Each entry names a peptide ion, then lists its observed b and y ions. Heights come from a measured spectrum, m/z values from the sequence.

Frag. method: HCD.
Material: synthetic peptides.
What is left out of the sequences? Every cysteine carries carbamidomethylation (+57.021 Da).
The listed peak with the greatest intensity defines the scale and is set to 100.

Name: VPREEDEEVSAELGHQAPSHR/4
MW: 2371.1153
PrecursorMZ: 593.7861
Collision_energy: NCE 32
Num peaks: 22
175.1190 7 y1
197.1284 3 b2
416.7123 10 y7²⁺
445.2230 15 y8²⁺
492.7171 16 b8²⁺
496.2627 24 y4
501.7650 19 y9²⁺
566.2863 23 y10²⁺
567.2997 25 y5
587.9432 5 y16³⁺
601.8049 29 y11²⁺
645.3209 100 y12²⁺
694.8551 28 y13²⁺
695.3583 41 y6
726.3417 16 b6
758.3562 25 y20³⁺
759.3764 7 y14²⁺
832.4172 7 y7
855.3843 20 b7
889.4387 18 y8
984.4269 57 b8
1002.5228 5 y9

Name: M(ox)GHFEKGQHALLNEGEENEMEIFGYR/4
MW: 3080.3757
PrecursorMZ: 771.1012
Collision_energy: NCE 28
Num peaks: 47
175.1190 13 y1
245.0994 1 b4²⁺
271.6397 4 y4²⁺
328.1818 3 y5²⁺
338.1823 9 y2
342.1230 5 b3
395.2037 57 y3
458.2233 4 y7²⁺
489.1915 2 b4
493.9102 3 b13³⁺
534.7376 4 b9²⁺
536.9244 6 b14³⁺
542.2722 100 y4
555.9316 7 b15³⁺
570.2562 7 b10²⁺
579.7661 2 y9²⁺
598.9458 8 b16³⁺
618.2341 3 b5
626.7982 15 b11²⁺
641.9600 6 b17³⁺
655.3562 66 y5
679.9743 11 b18³⁺
683.3403 22 b12²⁺
722.9885 41 b19³⁺
740.3617 24 b13²⁺
746.3290 3 b6
766.6686 4 b20³⁺
784.3988 77 y6
804.8830 23 b14²⁺
809.6829 4 b21³⁺
833.3937 24 b15²⁺
897.9150 39 b16²⁺
915.4393 56 y7
962.4363 28 b17²⁺
1019.4578 13 b18²⁺
1044.4819 13 y8
1068.4680 2 b9
1075.9943 9 y18²⁺
1083.9791 22 b19²⁺
1139.5051 2 b10
1149.4994 3 b20²⁺
1158.5248 13 y9
1214.0206 10 b21²⁺
1252.5891 2 b11
1270.5626 4 b22²⁺
1287.5674 4 y10
1365.6732 2 b12

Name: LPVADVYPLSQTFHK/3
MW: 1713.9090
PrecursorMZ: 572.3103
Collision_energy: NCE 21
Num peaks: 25
147.1128 9 y1
211.1441 36 b2
284.1717 5 y2
310.2125 12 b3
374.1928 12 y6²⁺
381.2496 7 b4
431.2401 5 y3
479.2613 67 y8²⁺
496.2766 8 b5
532.2878 11 y4
560.7929 16 y9²⁺
595.3450 33 b6
610.3271 8 y10²⁺
660.3464 8 y5
667.8406 21 y11²⁺
703.3591 66 y12²⁺
747.3784 60 y6
752.8934 100 y13²⁺
758.4083 55 b7
784.9090 9 b14²⁺
801.4197 52 y14²⁺
860.4625 15 y7
957.5153 41 y8
968.5452 5 b9
1120.5786 3 y9

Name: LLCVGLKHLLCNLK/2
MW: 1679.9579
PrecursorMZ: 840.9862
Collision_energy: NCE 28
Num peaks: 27
147.1128 16 y1
227.1754 23 b2
260.1969 12 y2
374.2398 16 y3
387.2061 67 b3
486.2745 14 b4
534.2704 43 y4
543.2960 18 b5
647.3545 30 y5
647.8868 11 y11²⁺
656.3800 17 b6
711.3914 34 b12²⁺
727.9022 95 y12²⁺
760.4386 28 y6
767.9335 44 b13²⁺
784.4442 26 y13²⁺
897.4975 100 y7
921.5339 9 b8
1025.5924 39 y8
1034.6179 21 b9
1138.6765 12 y9
1147.7020 28 b10
1195.6980 68 y10
1294.7664 28 y11
1307.7327 12 b11
1421.7756 11 b12
1454.7970 17 y12

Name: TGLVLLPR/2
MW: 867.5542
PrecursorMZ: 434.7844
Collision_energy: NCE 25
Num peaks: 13
159.0764 12 b2
175.1190 2 y1
272.1605 53 b3
299.2078 3 y5²⁺
355.7498 4 y6²⁺
371.2289 12 b4
385.2558 28 y3
484.3130 4 b5
498.3398 100 y4
597.3970 74 b6
597.4083 74 y5
710.4923 11 y6
767.5138 9 y7